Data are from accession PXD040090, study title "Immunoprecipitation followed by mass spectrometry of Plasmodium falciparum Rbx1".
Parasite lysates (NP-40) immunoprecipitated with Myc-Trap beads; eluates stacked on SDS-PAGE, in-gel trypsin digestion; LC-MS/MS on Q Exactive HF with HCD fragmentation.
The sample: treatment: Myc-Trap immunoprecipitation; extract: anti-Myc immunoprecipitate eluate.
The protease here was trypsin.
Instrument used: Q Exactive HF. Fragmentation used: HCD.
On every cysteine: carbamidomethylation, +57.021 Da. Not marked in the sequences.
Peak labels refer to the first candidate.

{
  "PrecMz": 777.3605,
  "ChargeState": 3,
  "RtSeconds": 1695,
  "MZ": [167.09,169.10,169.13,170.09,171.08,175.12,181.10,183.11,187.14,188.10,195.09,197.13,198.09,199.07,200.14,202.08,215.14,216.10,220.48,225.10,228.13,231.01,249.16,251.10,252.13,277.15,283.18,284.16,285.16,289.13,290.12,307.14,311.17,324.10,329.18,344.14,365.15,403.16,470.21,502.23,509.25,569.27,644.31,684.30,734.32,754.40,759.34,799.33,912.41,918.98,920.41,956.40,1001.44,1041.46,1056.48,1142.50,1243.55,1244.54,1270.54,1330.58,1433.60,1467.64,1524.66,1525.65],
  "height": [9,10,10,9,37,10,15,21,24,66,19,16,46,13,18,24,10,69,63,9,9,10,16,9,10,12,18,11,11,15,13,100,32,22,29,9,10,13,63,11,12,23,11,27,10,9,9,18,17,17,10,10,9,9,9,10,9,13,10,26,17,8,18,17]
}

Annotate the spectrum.
307.14 -> y2+, 470.21 -> y3+, 569.27 -> y4+, 684.30 -> y5+, 799.33 -> y6+, 912.41 -> y7+, 1041.46 -> y8+, 1142.50 -> y9+, 1243.55 -> y10+, 1330.58 -> y11+, 1467.64 -> y12+, 734.32 -> y12++, 1524.66 -> y13+, 1001.44 -> y17++, 216.10 -> b2+, 329.18 -> b3+, 289.13 -> y2-H2O+, 290.12 -> y2-NH3+, 198.09 -> b2-H2O+, 199.07 -> b2-NH3+, 311.17 -> b3-H2O+, 188.10 -> a2+, 167.09 -> int. GH-CO, 187.14 -> int. TL-CO, 195.09 -> int. GH, 197.13 -> int. TL-H2O, 200.14 -> int. NI-CO, 202.08 -> int. SN, 215.14 -> int. TL, 225.10 -> int. HS, 228.13 -> int. NI, 249.16 -> int. LY-CO, 251.10 -> int. YS, 277.15 -> int. LY, 285.16 -> int. NIG, 324.10 -> int. YC, 344.14 -> int. LDD, 365.15 -> int. YSN

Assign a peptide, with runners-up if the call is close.
NTLYSNIGHSTTELDDVYCK 0.99

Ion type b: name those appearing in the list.
b2 and b3.

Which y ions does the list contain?
y2, y3, y4, y5, y6, y7, y8, y9, y10, y11, y12, y13 and y17.

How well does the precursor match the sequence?
Calculation gives m/z 777.3584, hence an error of +2.8 ppm.

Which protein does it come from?
Serine/threonine protein kinase VPS15, putative (PF3D7_0823000, Q8IB64), residues 3 to 22.